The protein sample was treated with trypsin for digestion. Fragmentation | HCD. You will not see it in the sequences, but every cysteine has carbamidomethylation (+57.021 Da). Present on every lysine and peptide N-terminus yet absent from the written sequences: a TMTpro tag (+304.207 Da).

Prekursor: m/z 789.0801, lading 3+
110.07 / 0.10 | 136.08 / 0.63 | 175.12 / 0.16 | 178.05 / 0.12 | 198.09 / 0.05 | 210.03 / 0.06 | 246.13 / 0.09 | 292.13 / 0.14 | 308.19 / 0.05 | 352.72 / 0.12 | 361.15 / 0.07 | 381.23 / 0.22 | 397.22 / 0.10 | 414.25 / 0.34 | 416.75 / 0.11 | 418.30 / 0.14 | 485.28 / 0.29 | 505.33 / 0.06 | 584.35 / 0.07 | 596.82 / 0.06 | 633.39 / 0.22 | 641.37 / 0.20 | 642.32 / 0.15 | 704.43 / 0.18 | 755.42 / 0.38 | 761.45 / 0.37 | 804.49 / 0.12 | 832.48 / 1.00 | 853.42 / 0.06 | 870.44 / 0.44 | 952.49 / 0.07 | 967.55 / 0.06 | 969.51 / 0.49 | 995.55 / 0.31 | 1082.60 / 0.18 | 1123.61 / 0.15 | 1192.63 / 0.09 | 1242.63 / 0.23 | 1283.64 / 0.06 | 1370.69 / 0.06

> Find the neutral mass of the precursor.
With 1.00728 as the proton mass, (m/z − 1.00728) × 3 = 2364.218 Da.

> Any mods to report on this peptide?
No modifications to list.

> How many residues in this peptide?
20 residues.

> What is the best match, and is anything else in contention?
1. LSQAGAYQCIVDNGVAPAAR	very high, 99%

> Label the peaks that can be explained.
{"175.12": "y1", "414.25": "y4", "485.28": "y5", "584.35": "y6", "641.37": "y7", "755.42": "y8", "870.44": "y9", "969.51": "y10", "1082.60": "y11", "1242.63": "y12", "1370.69": "y13", "418.30": "b1", "505.33": "b2", "633.39": "b3", "704.43": "b4", "761.45": "b5", "832.48": "b6", "995.55": "b7", "1123.61": "b8", "1283.64": "b9", "397.22": "y4-NH3", "853.42": "y9-NH3", "952.49": "y10-NH3", "804.49": "a6", "967.55": "a7", "292.13": "internal-YQ", "136.08": "imm. Y"}

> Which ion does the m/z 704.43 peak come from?
Ion: b4. m/z: 704.43. Corresponds to the first 4 residues (LSQA), charge 1+.

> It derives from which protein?
Nephrin (Nphs1, Q9QZS7, Mus musculus), residues 822 to 841.

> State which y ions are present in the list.
y1, y4, y5, y6, y7, y8, y9, y10, y11, y12 and y13.

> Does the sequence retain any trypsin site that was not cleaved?
Count: 0.